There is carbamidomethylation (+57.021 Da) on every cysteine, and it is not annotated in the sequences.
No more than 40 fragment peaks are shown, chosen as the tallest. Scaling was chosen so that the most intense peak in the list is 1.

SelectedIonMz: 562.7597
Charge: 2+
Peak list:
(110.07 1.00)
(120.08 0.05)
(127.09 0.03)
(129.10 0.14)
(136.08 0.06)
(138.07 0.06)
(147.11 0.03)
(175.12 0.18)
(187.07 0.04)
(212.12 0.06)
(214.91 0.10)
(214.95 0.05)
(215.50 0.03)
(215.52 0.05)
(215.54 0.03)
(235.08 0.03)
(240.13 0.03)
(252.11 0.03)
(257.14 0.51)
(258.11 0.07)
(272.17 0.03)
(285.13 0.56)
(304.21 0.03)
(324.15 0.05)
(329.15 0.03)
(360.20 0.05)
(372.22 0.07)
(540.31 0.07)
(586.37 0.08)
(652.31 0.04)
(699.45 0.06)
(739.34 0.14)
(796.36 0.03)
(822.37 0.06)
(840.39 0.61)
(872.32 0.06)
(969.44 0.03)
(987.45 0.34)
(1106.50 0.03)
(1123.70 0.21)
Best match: HFTSYENAR
Estimated probability: 99%
Theoretical neutral mass: 1123.5047 Da
Intensity explained: 69%
Bond coverage: 6 of 8
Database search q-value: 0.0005
Precursor neutral mass: 1123.505 Da
Residues the ladder does not order: Y5-E6, N7-A8
Fragment matches: 175.12 [y1] | 360.20 [y3] | 652.31 [y5] | 739.34 [y6] | 840.39 [y7] | 987.45 [y8] | 285.13 [b2] | 969.44 [y8-18] | 257.14 [a2] | 110.07 [imm(H)] | 120.08 [imm(F)] | 136.08 [imm(Y)]

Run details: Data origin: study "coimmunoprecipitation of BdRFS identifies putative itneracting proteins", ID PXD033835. The sample derives from Brachypodium distachyon. Enzyme used for proteolysis: trypsin. Spectrometer: Q Exactive HF. Fragment m/z values are singly charged equivalents where a charge could be assigned, and as recorded otherwise.